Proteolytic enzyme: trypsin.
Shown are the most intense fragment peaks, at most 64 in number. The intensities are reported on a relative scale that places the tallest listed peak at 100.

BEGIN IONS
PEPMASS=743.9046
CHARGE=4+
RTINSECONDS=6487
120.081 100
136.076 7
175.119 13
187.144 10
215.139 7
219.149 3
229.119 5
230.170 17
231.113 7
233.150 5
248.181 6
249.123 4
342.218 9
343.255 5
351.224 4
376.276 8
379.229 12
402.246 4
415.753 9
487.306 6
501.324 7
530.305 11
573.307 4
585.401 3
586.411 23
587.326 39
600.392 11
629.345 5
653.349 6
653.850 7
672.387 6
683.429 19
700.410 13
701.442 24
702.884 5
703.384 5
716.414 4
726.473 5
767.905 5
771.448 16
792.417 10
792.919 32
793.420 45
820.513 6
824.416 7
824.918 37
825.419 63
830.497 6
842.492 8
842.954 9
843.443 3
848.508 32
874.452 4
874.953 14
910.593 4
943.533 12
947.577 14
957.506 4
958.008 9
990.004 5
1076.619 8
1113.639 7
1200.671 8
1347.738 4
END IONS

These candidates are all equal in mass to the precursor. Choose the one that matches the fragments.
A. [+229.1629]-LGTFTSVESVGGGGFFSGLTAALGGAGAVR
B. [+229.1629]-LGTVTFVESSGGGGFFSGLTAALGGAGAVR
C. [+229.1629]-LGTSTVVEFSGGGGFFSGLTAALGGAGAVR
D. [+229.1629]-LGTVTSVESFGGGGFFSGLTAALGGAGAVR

B
The counts of b and y ions that match are 13 for A, 18 for B, 13 for C and 15 for D.

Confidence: 0.90
Peak annotations:
175.119  y1
402.246  y4
530.305  y6
587.326  y7
700.410  y8
771.448  y9
842.492  y10
943.533  y11
1113.639  y13
1200.671  y14
1347.738  y15
343.255  b1
501.324  b3
600.392  b4
701.442  b5
848.508  b6
947.577  b7
1076.619  b8
767.905  y17-NH3²⁺
683.429  b5-H2O
830.497  b6-H2O
820.513  a6
187.144  internal LT-CO
215.139  internal LT
229.119  internal VE
231.113  internal TF-H2O
249.123  internal TF
120.081  F immonium
230.170  cleaved tag